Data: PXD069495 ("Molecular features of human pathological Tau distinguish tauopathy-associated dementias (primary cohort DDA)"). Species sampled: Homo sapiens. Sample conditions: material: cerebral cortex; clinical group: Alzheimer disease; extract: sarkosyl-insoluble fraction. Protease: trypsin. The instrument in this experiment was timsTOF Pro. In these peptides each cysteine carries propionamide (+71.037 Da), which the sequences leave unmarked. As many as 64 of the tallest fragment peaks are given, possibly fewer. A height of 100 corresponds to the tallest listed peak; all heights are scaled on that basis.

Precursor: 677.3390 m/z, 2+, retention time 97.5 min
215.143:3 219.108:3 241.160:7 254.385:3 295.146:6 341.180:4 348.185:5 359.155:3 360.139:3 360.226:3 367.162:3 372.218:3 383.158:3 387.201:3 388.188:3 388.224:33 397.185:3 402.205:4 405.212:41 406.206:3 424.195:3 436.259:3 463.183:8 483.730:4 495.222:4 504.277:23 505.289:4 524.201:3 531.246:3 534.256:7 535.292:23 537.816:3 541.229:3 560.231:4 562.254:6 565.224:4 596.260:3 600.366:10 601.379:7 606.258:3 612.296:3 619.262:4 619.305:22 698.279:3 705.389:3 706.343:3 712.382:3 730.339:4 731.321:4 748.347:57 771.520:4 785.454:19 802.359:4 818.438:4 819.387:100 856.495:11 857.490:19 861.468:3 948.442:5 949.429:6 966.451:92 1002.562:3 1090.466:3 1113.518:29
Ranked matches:
  [Formyl]-LVFFAEDVGSNK	fairly high, 90%
PTMs: formylation on the N-terminus
Molecular formula: C62H92N14O20
Error: +1.6 ppm
Matched intensity: 71%
Bond coverage: 8 of 11
From protein: Amyloid-beta precursor protein (APP, P05067)
Fragment matches:
- FF internal, 295.146
- y3, 348.185
- DVGS internal, 359.155
- a3, 360.226
- y4-H2O, 387.201
- y4-NH3, 388.188
- b3, 388.224
- y4, 405.212
- FAED internal, 463.183
- y9²⁺, 483.730
- FFAE internal, 495.222
- y5, 504.277
- b4, 535.292
- y6, 619.305
- y7-H2O, 730.339
- y7-NH3, 731.321
- y7, 748.347
- y8-NH3, 802.359
- y8, 819.387
- y9-H2O, 948.442
- y9-NH3, 949.429
- y9, 966.451
- y10, 1113.518